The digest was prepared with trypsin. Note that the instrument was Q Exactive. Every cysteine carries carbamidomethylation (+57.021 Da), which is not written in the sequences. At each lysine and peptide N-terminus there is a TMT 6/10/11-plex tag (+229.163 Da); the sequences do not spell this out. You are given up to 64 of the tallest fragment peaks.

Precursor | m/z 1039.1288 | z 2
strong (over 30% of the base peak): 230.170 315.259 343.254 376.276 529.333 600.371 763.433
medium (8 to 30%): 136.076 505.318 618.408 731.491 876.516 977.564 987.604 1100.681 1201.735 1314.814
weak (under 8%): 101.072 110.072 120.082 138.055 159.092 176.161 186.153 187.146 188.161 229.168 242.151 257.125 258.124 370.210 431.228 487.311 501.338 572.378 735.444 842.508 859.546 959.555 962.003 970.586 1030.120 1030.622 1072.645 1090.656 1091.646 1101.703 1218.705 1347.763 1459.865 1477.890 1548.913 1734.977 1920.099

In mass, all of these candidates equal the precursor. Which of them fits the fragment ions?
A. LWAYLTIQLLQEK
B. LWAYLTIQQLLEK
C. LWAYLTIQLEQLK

The answer is B.

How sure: confident
Annotated peaks: 101.072 immonium Q; 136.076 immonium Y; 159.092 immonium W; 230.170 tag ion; 242.151 int IQ; 257.125 int QQ; 258.124 int WA; 315.259 a1; 343.254 b1; 370.210 int IQQ; 376.276 y1; 487.311 y2-H2O; 501.338 a2; 505.318 y2; 529.333 b2; 572.378 a3; 600.371 b3; 618.408 y3; 731.491 y4; 735.444 a4; 763.433 b4; 842.508 y5-NH3; 859.546 y5; 876.516 b5; 959.555 b6-H2O; 970.586 y6-NH3; 977.564 b6; 987.604 y6; 1030.120 precursor-H2O++; 1030.622 precursor-NH3++; 1072.645 b7-H2O; 1090.656 b7; 1100.681 y7; 1201.735 y8; 1218.705 b8; 1314.814 y9; 1459.865 b10; 1477.890 y10; 1548.913 y11; 1734.977 y12